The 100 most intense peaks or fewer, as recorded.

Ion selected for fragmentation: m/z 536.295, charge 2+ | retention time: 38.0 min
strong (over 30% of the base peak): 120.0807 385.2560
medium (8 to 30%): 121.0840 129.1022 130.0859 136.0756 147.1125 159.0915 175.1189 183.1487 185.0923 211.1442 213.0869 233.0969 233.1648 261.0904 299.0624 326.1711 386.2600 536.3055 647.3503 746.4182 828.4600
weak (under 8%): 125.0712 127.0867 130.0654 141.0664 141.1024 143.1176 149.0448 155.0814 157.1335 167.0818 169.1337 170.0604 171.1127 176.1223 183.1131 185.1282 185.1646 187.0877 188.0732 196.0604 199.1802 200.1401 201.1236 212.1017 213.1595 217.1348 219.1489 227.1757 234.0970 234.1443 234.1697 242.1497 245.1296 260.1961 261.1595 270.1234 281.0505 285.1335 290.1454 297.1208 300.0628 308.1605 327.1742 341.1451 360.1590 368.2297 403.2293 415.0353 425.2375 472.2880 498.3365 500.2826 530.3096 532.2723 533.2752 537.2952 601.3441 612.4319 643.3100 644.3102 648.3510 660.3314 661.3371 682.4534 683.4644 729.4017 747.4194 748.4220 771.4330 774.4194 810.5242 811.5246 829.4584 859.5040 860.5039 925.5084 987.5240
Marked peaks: 175.1189 y1 +R | 385.2560 y3 +PL | 500.2826 y4 +D | 647.3503 y5 +F | 746.4182 y6 +V | 859.5040 y7 +L | 213.0869 b2 +DP | 326.1711 b3 +L | 425.2375 b4 +V | 368.2297 y3-NH3 | 308.1605 b3-H2O | 185.0923 a2 | 183.1487 internal PL-CO | 185.1646 internal LV-CO | 211.1442 internal PL | 213.1595 internal LV | 120.0807 imm F | 121.0840 imm F isotope | 176.1223 y1 isotope | 327.1742 b3 isotope | 386.2600 y3 isotope | 648.3510 y5 isotope | 747.4194 y6 isotope | 748.4220 y6 2nd isotope | 860.5039 y7 isotope
ID: DPLVFDPLR (very high, 99%)
Modifications: none; Elemental formula: C50H78N12O14; Theoretical neutral mass: 1070.5760 Da; Intensity explained: 52%; Bond coverage: 6 of 8; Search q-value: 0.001; Source protein: Cytochrome P450, family 4, subfamily B, polypeptide 7 (CYP4A22, A0A8V0ZTD0)

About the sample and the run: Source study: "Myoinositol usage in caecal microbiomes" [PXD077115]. The analysed material came from Gallus gallus. Conditions of this sample: material: enrichment culture cell pellet from caecal digesta; treatment: 13C-labelled myo-inositol, 1 mM; dose: 1 mM; time: 8 hour incubation; medium: anaerobic minimal medium, 39 °C. Protein digestion was performed with trypsin. The spectra come from Q Exactive HF, and fragmentation was by HCD.